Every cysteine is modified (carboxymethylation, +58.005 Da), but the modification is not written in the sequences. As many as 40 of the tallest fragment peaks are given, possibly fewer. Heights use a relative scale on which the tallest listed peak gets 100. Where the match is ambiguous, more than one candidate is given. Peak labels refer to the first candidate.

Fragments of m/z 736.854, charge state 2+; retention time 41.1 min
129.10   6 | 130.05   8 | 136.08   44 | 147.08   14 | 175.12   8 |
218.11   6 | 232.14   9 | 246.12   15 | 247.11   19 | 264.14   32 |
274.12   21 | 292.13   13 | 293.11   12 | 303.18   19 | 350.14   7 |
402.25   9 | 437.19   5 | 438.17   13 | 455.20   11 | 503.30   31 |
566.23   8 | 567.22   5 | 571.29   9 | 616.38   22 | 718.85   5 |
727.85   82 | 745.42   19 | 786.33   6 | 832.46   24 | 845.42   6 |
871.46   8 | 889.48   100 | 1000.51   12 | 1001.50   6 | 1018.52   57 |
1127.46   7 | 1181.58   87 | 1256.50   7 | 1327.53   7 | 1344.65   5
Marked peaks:
175.12  y1
232.14  y2
303.18  y3
402.25  y4
503.30  y5
616.38  y6
745.42  y7
832.46  y8
889.48  y9
1018.52  y10
1181.58  y11
1344.65  y12
292.13  b2
455.20  b3
871.46  y9-18
1000.51  y10-18
274.12  b2-18
437.19  b3-18
438.17  b3-17
566.23  b4-18
264.14  a2
727.85  p-18(2+)
293.11  int YE
350.14  int YEG
136.08  imm. Y
ID: QYYEGSEITVAGR (confidence 0.99)
Molecular formula: C64H97N17O23; Intensity explained: 84%; Observed mass: 1471.693 Da

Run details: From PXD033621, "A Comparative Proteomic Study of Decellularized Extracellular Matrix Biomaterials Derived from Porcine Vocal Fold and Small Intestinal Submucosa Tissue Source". The sample comes from Sus scrofa. Recorded for this sample: material: vocal fold; treatment: decellularized. The digestion used trypsin. MS used: Orbitrap Fusion.